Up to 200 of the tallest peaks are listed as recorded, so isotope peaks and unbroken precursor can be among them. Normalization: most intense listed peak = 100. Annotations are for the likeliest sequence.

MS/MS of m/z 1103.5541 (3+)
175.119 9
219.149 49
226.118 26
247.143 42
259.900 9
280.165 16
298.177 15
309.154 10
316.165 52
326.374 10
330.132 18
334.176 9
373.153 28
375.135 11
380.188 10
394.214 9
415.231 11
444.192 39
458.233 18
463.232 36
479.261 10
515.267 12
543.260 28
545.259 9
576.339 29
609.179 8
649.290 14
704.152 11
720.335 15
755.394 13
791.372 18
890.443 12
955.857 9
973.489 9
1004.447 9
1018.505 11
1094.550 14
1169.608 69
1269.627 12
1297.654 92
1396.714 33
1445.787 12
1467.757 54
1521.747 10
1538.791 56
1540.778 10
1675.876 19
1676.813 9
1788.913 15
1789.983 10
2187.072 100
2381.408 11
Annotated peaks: y1 +R at 175.119, y4 +PGE at 458.233, y5 +S at 545.259, y7 +PL at 755.394, y9 +MS at 973.489, y11 +PV at 1169.608, y13 +GA at 1297.654, y14 +V at 1396.714, y15 +A at 1467.757, y16 +A at 1538.791, y17 +H at 1675.876, y18 +L at 1788.913, y22 at 2187.072, b2 +FV at 247.143, b3 +F at 394.214, y16-17 at 1521.747, b4-18 at 463.232, a2 at 219.149, PQ internal at 226.118, SPL-18 internal at 280.165, SPL internal at 298.177, VFS-18 internal at 316.165, VFS internal at 334.176, PQM[+15.9949] internal at 373.153, PQM[+15.9949]A internal at 444.192, PQM[+15.9949]AV internal at 543.260, PEGDLH internal at 649.290
Sequences that fit:
1) FVFSVPQM[+15.9949]AVPEGDLHAAVGAPVMSPLSPGER, high, 90%
Matched intensity: 74% | Protein's organism: Homo sapiens | Order not fixed by the main ion series: F1-V2, S4-V10, P11-D14, G20-A21, P22-V23, M24-S25, P26-L27, P29-E31

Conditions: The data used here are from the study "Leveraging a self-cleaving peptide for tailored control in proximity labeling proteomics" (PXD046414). The sample is from Homo sapiens. TurboID proximity labeling with a T2A self-cleaving peptide (split) versus a non-cleaving mutant (link) design, so that the protein of interest is present in both the experimental and control setups at matched expression levels. It was applied to the glucocorticoid receptor and the SARS-CoV-2 nucleocapsid and NSP7 proteins in doxycycline-inducible human cells. Biotinylated proteins were enriched on streptavidin and identified by LC-MS/MS. Conditions of this sample: material: cells; extract: streptavidin pull-down of biotinylated proteins. Proteolysis was carried out with trypsin. Mass spectrometer used: Q Exactive HF. Fragment peaks have been charge-reduced to 1+ wherever their charge could be determined.